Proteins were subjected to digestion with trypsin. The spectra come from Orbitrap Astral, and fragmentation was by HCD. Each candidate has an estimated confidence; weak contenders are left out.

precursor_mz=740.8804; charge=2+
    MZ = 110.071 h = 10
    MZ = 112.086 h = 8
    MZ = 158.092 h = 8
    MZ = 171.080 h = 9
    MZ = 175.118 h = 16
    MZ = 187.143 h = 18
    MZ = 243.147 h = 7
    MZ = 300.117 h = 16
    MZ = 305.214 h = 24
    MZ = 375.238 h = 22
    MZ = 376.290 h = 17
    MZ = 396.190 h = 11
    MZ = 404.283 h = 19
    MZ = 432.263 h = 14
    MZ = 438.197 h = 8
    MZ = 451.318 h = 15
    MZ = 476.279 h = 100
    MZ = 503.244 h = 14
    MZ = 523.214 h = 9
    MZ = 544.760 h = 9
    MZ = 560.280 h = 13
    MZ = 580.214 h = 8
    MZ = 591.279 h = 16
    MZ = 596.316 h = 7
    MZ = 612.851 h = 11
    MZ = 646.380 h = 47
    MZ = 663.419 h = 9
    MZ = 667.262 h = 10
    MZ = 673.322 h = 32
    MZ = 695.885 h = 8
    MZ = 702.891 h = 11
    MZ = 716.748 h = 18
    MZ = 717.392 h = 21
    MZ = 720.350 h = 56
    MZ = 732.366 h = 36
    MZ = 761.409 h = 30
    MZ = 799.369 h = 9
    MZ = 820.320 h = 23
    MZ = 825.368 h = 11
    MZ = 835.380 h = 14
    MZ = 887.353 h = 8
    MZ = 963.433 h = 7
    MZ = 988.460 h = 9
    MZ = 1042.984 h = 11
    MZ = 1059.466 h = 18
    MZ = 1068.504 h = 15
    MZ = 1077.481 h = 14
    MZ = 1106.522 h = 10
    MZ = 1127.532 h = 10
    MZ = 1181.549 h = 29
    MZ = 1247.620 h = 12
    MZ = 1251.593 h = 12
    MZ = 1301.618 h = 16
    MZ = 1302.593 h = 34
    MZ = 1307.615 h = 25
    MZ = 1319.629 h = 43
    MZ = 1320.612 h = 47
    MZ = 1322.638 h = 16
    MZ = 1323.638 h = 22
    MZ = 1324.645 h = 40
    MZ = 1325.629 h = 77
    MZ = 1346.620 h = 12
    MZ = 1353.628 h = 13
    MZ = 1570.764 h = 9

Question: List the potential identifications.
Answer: (+304.21)-VNGADEDTISR
P(correct): 99%
Runners-up: none

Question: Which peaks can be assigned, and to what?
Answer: 175.118 = y1 | 375.238 = y3 | 476.279 = y4 | 720.350 = y6 | 835.380 = y7 | 963.433 = y9 | 1077.481 = y10 | 404.283 = b1 | 646.380 = b4 | 761.409 = b5 | 1106.522 = b8 | 158.092 = y1-NH3 | 1059.466 = y10-H2O | 988.460 = b7-NH3 | 376.290 = a1 | 732.366 = precursor-NH3(2+) | 112.086 = R-NH3 immonium | 305.214 = tag ion

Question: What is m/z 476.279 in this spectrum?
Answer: It is y4 at m/z 476.279: the last 4 residues (TISR), charge 1+.

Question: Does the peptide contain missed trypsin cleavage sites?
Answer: No, none.